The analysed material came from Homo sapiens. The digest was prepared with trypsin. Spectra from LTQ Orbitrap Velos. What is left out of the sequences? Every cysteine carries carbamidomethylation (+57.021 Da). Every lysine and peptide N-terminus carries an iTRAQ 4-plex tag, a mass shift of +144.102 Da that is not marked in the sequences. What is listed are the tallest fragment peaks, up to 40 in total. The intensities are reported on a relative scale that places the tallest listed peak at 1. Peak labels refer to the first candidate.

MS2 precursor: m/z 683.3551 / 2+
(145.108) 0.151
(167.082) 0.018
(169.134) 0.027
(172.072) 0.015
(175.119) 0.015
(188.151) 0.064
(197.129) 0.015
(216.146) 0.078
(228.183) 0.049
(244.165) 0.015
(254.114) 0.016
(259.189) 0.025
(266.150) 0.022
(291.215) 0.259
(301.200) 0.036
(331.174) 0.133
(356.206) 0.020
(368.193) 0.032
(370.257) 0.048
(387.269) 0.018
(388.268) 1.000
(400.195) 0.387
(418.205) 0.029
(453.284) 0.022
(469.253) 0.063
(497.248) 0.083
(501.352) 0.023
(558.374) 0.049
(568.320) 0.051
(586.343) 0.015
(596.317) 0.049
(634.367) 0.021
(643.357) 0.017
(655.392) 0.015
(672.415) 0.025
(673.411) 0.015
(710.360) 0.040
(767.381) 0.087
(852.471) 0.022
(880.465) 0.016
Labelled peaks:
  291.22 y1 +K
  388.27 y2 +P
  501.35 y3 +L
  558.37 y4 +G
  672.42 y5 +N
  216.15 b1 +A
  331.17 b2 +D
  370.26 y2-H2O
  655.39 y5-NH3
  400.20 b3-H3PO4
  497.25 b4-H3PO4
  596.32 b5-H3PO4
  710.36 b6-H3PO4
  767.38 b7-H3PO4
  880.47 b8-H3PO4
  188.15 a1
  634.37 p-H3PO4++
  169.13 int PV-CO
  172.07 int NG
  197.13 int PV
  368.19 int PVNG
  145.11 intact tag
Match: ADS[Phospho]PVNGLPK
Probability correct: 99%
Elemental formula: C51[13C]6H97N14[15N]2O20P | Calculated monoisotopic mass: 1364.6945 Da | Mass error: +0.9 ppm | Backbone bonds with an ion: 7 of 9 | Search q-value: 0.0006 | Source protein: Cyclin-L2 (CCNL2, Q96S94) | Position in protein: 367-376 | Species: Homo sapiens | Precursor neutral mass: 1364.696 Da | Residues the ladder does not order: S3-V5